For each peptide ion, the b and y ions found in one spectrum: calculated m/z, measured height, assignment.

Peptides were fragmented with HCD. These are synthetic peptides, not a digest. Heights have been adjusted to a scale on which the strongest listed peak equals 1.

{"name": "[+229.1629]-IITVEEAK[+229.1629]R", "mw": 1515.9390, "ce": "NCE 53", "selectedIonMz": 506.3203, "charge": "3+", "peak_list": [[175.1190, 0.790, "y1"], [302.2106, 0.080, "y3^2+"], [343.2543, 1.000, "b1"], [366.7319, 0.060, "y4^2+"], [456.3383, 0.520, "b2"], [557.3860, 0.390, "b3"], [603.4139, 0.050, "y3"], [656.4544, 0.060, "b4"], [732.4565, 0.030, "y4"], [785.4970, 0.060, "b5"], [861.4991, 0.020, "y5"], [914.5396, 0.020, "b6"], [960.5676, 0.020, "y6"], [1061.6152, 0.030, "y7"]]}

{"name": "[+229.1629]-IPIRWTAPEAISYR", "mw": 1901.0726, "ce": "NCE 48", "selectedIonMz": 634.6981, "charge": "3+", "peak_list": [[175.1190, 0.610, "y1"], [338.1823, 0.090, "y2"], [343.2543, 1.000, "b1"], [355.2498, 0.090, "b4^2+"], [425.2143, 0.080, "y3"], [440.3070, 0.070, "b2"], [448.2894, 0.010, "b5^2+"], [498.8132, 0.040, "b6^2+"], [534.3318, 0.060, "b7^2+"], [538.2984, 0.040, "y4"], [553.3911, 0.080, "b3"], [582.8582, 0.010, "b8^2+"], [609.3355, 0.150, "y5"], [647.3795, 0.120, "b9^2+"], [682.8980, 0.020, "b10^2+"], [738.3781, 0.050, "y6"], [780.4201, 0.030, "y13^2+"], [835.4308, 0.110, "y7"], [906.4680, 0.060, "y8"], [1007.5156, 0.040, "y9"], [1193.5950, 0.030, "y10"], [1293.7517, 0.010, "b9"]]}

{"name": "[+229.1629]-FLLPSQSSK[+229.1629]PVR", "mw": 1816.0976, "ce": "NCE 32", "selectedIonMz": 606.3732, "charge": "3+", "peak_list": [[175.1190, 0.470, "y1"], [364.7527, 0.060, "y4^2+"], [371.2401, 0.250, "y3"], [377.2386, 0.320, "b1"], [408.2687, 0.060, "y5^2+"], [451.7847, 0.100, "y6^2+"], [490.3227, 0.440, "b2"], [515.8140, 0.070, "y7^2+"], [559.3300, 0.030, "y8^2+"], [603.4067, 0.930, "b3"], [607.8564, 1.000, "y9^2+"], [664.3984, 0.470, "y10^2+"], [720.9404, 0.580, "y11^2+"], [723.9397, 0.890, "b9^2+"], [728.4980, 0.020, "y4"], [772.4661, 0.040, "b10^2+"], [787.4915, 0.110, "b5"], [815.5300, 0.070, "y5"], [822.0002, 0.530, "b11^2+"], [902.5621, 0.120, "y6"], [915.5501, 0.040, "b6"], [1002.5822, 0.030, "b7"], [1030.6206, 0.040, "y7"], [1089.6141, 0.030, "b8"], [1117.6527, 0.040, "y8"], [1214.7054, 0.390, "y9"], [1327.7896, 0.040, "y10"]]}

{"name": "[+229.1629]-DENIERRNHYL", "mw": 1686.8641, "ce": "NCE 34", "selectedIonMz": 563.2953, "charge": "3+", "peak_list": [[132.1019, 0.062, "y1"], [295.1652, 0.344, "y2"], [345.1971, 0.531, "b1"], [429.7383, 1.000, "y6^2+"], [432.2242, 0.172, "y3"], [474.2397, 0.281, "b2"], [494.2596, 0.094, "y7^2+"], [550.8016, 0.281, "y8^2+"], [571.8094, 0.266, "b7^2+"], [588.2827, 0.438, "b3"], [607.8231, 0.422, "y9^2+"], [628.8309, 0.172, "b8^2+"], [672.3444, 0.656, "y10^2+"], [701.3668, 0.188, "b4"], [702.3682, 0.109, "y5"], [830.4093, 0.359, "b5"]]}

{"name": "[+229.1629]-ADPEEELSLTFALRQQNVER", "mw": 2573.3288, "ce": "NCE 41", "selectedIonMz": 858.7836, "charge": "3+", "peak_list": [[175.1190, 0.460, "y1"], [301.2073, 0.200, "b1"], [304.1616, 0.060, "y2"], [403.2299, 0.050, "y3"], [416.2343, 1.000, "b2"], [513.2870, 0.050, "b3"], [517.2729, 0.040, "y4"], [557.3098, 0.020, "y9^2+"], [630.8440, 0.020, "y10^2+"], [642.3297, 0.190, "b4"], [645.3315, 0.050, "y5"], [681.3679, 0.030, "y11^2+"], [771.3722, 0.220, "b5"], [773.3900, 0.110, "y6"], [837.9680, 0.060, "y14^2+"], [900.4148, 0.250, "b6"], [929.4911, 0.030, "y7"], [967.0105, 0.030, "y16^2+"], [1013.4989, 0.070, "b7"], [1080.0582, 0.180, "y18^2+"], [1086.5603, 0.020, "b17^2+"], [1100.5309, 0.050, "b8"]]}

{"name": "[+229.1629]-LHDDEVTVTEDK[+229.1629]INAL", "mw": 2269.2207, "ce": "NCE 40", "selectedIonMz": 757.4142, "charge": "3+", "peak_list": [[132.1019, 0.030, "y1"], [203.1390, 0.020, "y2"], [240.6602, 0.120, "b2^2+"], [298.1737, 0.180, "b3^2+"], [343.2543, 0.170, "b1"], [355.6872, 1.000, "b4^2+"], [420.2085, 0.880, "b5^2+"], [469.7427, 0.130, "b6^2+"], [480.3132, 0.130, "b2"], [520.2665, 0.040, "b7^2+"], [595.3401, 0.160, "b3"], [710.3671, 0.290, "b4"], [787.5239, 0.060, "y5"], [839.4097, 0.310, "b5"], [902.5508, 0.050, "y6"], [938.4781, 0.070, "b6"], [1031.5934, 0.040, "y7"], [1039.5258, 0.020, "b7"], [1132.6411, 0.050, "y8"], [1483.7114, 0.010, "b11"]]}

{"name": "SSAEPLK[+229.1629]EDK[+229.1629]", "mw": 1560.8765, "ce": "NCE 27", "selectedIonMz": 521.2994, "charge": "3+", "peak_list": [[175.0713, 0.030, "b2"], [246.1084, 0.030, "b3"], [375.1510, 0.110, "b4"], [376.2757, 0.050, "y1"], [471.7765, 0.030, "b7^2+"], [489.3052, 0.080, "y4^2+"], [491.3027, 0.050, "y2"], [545.8472, 0.030, "y5^2+"], [594.3737, 1.000, "y6^2+"], [620.3453, 0.080, "y3"], [658.8950, 0.100, "y7^2+"], [694.4135, 0.110, "y8^2+"]]}

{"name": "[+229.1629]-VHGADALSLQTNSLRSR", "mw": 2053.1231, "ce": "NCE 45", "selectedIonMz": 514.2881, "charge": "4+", "peak_list": [[175.1190, 0.480, "y1"], [233.6524, 0.900, "b2^2+"], [262.1631, 0.530, "b3^2+"], [297.6817, 0.190, "b4^2+"], [329.2386, 0.540, "b1"], [355.1952, 1.000, "b5^2+"], [366.7092, 0.020, "y6^2+"], [390.7137, 0.090, "b6^2+"], [417.2330, 0.060, "y7^2+"], [418.2521, 0.030, "y3"], [466.2975, 0.180, "b2"], [481.2623, 0.100, "y8^2+"], [523.3190, 0.150, "b3"], [537.8044, 0.100, "y9^2+"], [581.3204, 0.210, "y10^2+"], [594.3561, 0.070, "b4"], [611.3431, 0.020, "b10^2+"], [618.3682, 0.040, "y5"], [637.8624, 0.070, "y11^2+"], [673.3810, 0.090, "y12^2+"], [709.3831, 0.270, "b5"], [780.4202, 0.090, "b6"], [833.4588, 0.060, "y7"], [961.5174, 0.050, "y8"]]}

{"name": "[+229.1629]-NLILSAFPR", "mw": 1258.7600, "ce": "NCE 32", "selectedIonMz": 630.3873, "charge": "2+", "peak_list": [[175.1190, 0.282, "y1"], [272.1717, 0.346, "y2"], [344.2131, 0.628, "b1"], [419.2401, 0.103, "y3"], [457.2972, 0.692, "b2"], [490.2773, 0.103, "y4"], [570.3813, 0.705, "b3"], [577.3093, 0.333, "y5"], [683.4653, 0.423, "b4"], [690.3933, 0.577, "y6"], [770.4974, 0.372, "b5"], [803.4774, 0.654, "y7"], [841.5345, 0.923, "b6"], [916.5615, 0.577, "y8"], [988.6029, 1.000, "b7"]]}

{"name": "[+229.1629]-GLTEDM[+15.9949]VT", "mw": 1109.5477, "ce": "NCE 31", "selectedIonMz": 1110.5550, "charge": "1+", "peak_list": [[287.1917, 0.090, "b1"], [400.2757, 0.180, "b2"], [501.3234, 0.150, "b3"], [630.3660, 0.240, "b4"], [745.3929, 1.000, "b5"], [892.4283, 0.180, "b6"], [991.4968, 0.100, "b7"]]}

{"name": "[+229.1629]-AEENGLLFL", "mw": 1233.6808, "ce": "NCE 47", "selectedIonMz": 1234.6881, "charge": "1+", "peak_list": [[279.1703, 0.030, "y2"], [301.2073, 1.000, "b1"], [430.2499, 0.880, "b2"], [559.2925, 0.580, "b3"], [673.3354, 0.600, "b4"], [730.3569, 0.320, "b5"], [843.4410, 0.020, "b6"]]}

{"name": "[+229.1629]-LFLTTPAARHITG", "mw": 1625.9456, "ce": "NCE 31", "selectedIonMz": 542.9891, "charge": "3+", "peak_list": [[177.0870, 0.190, "y2"], [290.1711, 0.020, "y3"], [343.2543, 0.090, "b1"], [411.7327, 0.890, "y8^2+"], [462.2565, 0.090, "y9^2+"], [490.3227, 0.340, "b2"], [583.3311, 0.030, "y5"], [600.8687, 0.120, "b9^2+"], [603.4067, 0.430, "b3"], [654.3682, 0.130, "y6"], [669.3982, 0.420, "b10^2+"], [704.4544, 0.400, "b4"], [725.4053, 0.220, "y7"], [725.9402, 0.100, "b11^2+"], [805.5021, 0.270, "b5"], [822.4581, 1.000, "y8"], [923.5057, 0.060, "y9"], [1024.5535, 0.020, "y10"]]}

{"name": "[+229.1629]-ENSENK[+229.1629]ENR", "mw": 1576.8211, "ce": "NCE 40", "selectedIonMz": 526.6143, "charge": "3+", "peak_list": [[175.1190, 0.950, "y1"], [289.1619, 0.740, "y2"], [359.2128, 0.170, "b1"], [388.2348, 0.070, "y4^2+"], [418.2045, 0.070, "y3"], [445.2563, 0.280, "y5^2+"], [473.2557, 0.240, "b2"], [509.7776, 0.070, "y6^2+"], [553.2936, 0.110, "y7^2+"], [560.2878, 0.260, "b3"], [580.8192, 0.440, "b6^2+"], [610.3151, 0.300, "y8^2+"], [645.3405, 1.000, "b7^2+"], [689.3303, 0.260, "b4"], [702.3620, 0.710, "b8^2+"], [803.3733, 0.070, "b5"]]}

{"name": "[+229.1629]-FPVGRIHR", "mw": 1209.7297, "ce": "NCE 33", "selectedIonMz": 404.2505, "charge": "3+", "peak_list": [[156.5926, 0.030, "y2^2+"], [175.1190, 1.000, "y1"], [213.1346, 0.040, "y3^2+"], [312.1779, 0.150, "y2"], [319.6959, 0.020, "y5^2+"], [369.2301, 0.020, "y6^2+"], [377.2386, 0.880, "b1"], [393.7448, 0.390, "b5^2+"], [417.7565, 0.380, "y7^2+"], [425.2619, 0.180, "y3"], [450.2869, 0.060, "b6^2+"], [474.2914, 0.040, "b2"], [518.8163, 0.600, "b7^2+"], [573.3598, 0.090, "b3"], [630.3813, 0.050, "b4"], [834.5057, 0.030, "y7"], [899.5665, 0.020, "b6"]]}